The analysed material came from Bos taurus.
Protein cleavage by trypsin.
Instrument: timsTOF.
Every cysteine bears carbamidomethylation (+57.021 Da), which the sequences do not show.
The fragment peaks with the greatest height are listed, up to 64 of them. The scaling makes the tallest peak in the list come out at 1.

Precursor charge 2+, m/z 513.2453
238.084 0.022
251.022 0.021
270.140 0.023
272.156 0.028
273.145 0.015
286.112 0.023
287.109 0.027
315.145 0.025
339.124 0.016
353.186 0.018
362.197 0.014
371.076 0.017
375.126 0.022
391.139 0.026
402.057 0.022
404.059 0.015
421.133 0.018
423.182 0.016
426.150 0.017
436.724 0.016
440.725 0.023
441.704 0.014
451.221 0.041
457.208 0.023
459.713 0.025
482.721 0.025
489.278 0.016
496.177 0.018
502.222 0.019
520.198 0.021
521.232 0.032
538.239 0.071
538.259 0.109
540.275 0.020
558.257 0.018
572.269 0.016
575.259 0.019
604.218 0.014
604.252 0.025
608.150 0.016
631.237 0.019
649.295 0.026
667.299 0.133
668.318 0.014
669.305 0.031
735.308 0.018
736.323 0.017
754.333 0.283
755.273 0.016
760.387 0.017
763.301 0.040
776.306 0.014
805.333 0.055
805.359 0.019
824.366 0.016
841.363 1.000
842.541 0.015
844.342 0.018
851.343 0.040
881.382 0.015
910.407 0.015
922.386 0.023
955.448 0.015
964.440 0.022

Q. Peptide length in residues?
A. Residues: 9.

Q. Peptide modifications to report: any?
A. No, nothing to report.

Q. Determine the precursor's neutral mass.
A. In daltons, 1024.476, from (m/z − 1.00728) × 2.

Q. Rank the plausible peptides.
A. ALSSESFER 99%

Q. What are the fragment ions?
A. 841.363 is y(7), 754.333 is y(6), 667.299 is y(5), 538.259 is y(4), 451.221 is y(3), 521.232 is y(4)-NH3, 272.156 is b(3), 649.295 is y(5)-H2O, 575.259 is b(6), 736.323 is y(6)-H2O

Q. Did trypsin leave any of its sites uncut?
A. Missed cleavages: none.

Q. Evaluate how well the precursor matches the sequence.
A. A theoretical m/z of 513.2485 puts the error at -6.3 ppm.

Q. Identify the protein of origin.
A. Protein-serine/threonine kinase (PDK3, A6QLG3), residues 360 to 368.

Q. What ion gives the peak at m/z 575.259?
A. The annotation at m/z 575.259 is b(6), which stands for the first 6 residues (ALSSES), charge 1+.